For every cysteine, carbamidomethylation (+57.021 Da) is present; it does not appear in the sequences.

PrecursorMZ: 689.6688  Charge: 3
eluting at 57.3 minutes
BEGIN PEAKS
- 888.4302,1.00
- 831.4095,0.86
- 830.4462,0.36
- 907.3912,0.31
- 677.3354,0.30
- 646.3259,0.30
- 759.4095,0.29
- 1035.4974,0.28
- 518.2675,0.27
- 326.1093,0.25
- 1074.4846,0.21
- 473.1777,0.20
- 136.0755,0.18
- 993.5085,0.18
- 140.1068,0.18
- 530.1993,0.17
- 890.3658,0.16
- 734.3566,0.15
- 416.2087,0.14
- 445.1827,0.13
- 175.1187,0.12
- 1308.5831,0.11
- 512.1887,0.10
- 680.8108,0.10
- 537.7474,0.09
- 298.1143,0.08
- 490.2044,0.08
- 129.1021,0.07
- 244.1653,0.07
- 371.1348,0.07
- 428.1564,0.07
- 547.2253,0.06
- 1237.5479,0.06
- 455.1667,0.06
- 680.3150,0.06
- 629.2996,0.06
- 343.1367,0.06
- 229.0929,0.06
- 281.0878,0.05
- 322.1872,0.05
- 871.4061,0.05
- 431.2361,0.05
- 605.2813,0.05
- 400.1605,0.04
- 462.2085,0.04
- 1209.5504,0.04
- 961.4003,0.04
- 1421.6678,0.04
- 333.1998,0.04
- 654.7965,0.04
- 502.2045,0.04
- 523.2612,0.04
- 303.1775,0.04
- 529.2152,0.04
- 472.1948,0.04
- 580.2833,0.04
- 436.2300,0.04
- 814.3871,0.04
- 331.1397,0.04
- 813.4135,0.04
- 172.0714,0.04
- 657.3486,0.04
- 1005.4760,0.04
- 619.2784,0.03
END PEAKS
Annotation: 175.12 [y1+]; 303.18 [y2+]; 431.24 [y3+]; 518.27 [y4+]; 646.33 [y5+]; 759.41 [y6+]; 830.45 [y7+]; 993.51 [y8+]; 890.37 [b7+]; 1074.48 [b8+]; 537.75 [b8++]; 1237.55 [b9+]; 619.28 [b9++]; 1308.58 [b10+]; 654.80 [b10++]; 1421.67 [b11+]; 629.30 [y5-NH3+]; 813.41 [y7-NH3+]; 1209.55 [a9+]; 136.08 [imm. Y]
Best candidate: ISREECDK(+56.03)YALQSQQR, 0.90
Modified residues: propionylation on K8; Precursor mass error: -0.3 ppm; Intensity explained: 32%; Residues the ladder does not order: I1-D7

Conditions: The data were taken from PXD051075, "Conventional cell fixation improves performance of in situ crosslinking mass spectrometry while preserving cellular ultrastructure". The study covers Escherichia coli and Homo sapiens. Proteins were digested with trypsin. These are HCD spectra acquired on Orbitrap Eclipse.